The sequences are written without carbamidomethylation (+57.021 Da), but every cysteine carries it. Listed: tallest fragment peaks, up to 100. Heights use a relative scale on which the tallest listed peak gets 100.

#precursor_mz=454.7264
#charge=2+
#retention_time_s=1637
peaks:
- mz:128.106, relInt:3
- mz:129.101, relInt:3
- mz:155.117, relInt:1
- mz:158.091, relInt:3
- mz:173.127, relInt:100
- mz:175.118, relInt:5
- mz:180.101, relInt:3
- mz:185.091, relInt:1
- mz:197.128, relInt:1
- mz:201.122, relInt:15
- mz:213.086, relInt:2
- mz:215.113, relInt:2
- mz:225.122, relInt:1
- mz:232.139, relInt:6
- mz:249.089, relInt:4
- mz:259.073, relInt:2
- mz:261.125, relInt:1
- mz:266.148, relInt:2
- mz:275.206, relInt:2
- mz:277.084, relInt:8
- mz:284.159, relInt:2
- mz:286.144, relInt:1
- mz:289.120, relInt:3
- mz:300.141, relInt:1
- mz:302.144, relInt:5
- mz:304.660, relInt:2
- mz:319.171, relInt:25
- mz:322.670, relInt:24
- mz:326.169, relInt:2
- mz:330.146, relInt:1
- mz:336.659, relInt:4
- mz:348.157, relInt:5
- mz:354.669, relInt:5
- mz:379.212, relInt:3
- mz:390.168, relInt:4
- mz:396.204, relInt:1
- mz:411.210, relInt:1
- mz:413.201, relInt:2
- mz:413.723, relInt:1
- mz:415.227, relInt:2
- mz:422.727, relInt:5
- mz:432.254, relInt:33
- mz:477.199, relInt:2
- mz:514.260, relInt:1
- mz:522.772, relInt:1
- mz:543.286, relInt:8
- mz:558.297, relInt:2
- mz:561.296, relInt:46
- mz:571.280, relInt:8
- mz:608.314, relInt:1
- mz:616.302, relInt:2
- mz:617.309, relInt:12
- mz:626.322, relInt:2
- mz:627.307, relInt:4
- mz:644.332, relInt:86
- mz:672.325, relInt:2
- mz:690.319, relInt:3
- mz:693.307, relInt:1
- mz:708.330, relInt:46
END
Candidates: {"SIM(+15.99)ELSGR": "almost certain"}
Modified residues: oxidation on M3
Formula: C36H65N11O14S
Precursor mass error: -5.6 ppm
Intensity explained: 86%
Cleavages seen: 7 of 7
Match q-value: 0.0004
Observed mass: 907.438 Da
Stretches of unproven order: none
Peaks accounted for:
y1-NH3	158.09
a2	173.13
y1	175.12
b2	201.12
y2-NH3	215.11
y2	232.14
int(M(+15.99)E-CO)	249.09
int(M(+15.99)E-H2O)	259.07
int(IM(+15.99))	261.13
int(M(+15.99)E)	277.08
b3-CH4SO	284.16
y3-NH3	302.14
y3	319.17
y6-CH4SO^2	322.67
b3-H2O	330.15
b3	348.16
y6^2	354.67
y7-CH4SO^2	379.21
int(IM(+15.99)E)	390.17
y7^2	411.21
b4-CH4SO	413.20
y4-NH3	415.23
parent-CH4SO^2	422.73
y4	432.25
b4	477.20
y5-H2O	543.29
y5	561.30
y6-CH4SO	644.33
y6-H2O	690.32
y6	708.33

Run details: The peptides result from digestion with trypsin. How were the spectra acquired? On Orbitrap Fusion Lumos, using HCD.